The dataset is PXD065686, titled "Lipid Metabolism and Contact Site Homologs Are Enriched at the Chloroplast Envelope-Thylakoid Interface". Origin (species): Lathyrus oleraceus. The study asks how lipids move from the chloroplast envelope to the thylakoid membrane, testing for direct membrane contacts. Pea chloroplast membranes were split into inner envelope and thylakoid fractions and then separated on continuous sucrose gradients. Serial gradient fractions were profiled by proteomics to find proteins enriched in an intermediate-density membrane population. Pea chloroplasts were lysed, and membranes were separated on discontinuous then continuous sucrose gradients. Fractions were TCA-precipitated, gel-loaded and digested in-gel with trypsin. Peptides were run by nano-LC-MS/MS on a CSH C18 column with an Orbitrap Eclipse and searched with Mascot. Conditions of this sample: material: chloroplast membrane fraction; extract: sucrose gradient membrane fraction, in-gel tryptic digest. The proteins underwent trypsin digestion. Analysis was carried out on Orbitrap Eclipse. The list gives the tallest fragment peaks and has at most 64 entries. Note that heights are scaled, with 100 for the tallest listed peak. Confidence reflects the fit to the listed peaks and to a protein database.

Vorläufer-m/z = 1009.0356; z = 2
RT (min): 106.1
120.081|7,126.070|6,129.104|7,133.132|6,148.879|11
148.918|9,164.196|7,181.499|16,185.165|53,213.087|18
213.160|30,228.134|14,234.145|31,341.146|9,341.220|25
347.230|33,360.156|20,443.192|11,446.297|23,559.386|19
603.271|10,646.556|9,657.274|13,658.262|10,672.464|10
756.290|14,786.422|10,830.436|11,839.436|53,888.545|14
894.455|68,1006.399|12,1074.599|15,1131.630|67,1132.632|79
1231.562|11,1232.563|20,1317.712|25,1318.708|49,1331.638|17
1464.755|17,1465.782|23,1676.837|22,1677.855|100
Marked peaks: y11 isotope = 1132.632, y16-NH3^2 = 894.455, y11 = 1131.630, a2 = 185.165, y3 = 347.230, y2 = 234.145, b2 = 213.160, y12 = 1317.712, b3 = 341.220, y4 = 446.297, y15 = 1676.837, internal-PDF = 360.156, y5 = 559.386, internal-PD = 213.087, y13 = 1464.755, y10 = 1074.599, internal-VQ = 228.134, y8 = 888.545, y6 = 672.464, internal-QPD = 341.146, imm(F) = 120.081, y1-H2O = 129.104
Ranked matches: {"IVQPDFWGGESELLVLSK": "99%"}
Mass error: -0.1 ppm | Share of listed intensity explained: 59% | Bond coverage: 12 of 17 | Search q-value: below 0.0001 | Neutral mass: 2016.057 Da | Residues whose order the peaks leave open: I1-V2, P4-D5, G9-E10, S11-E12, S17-K18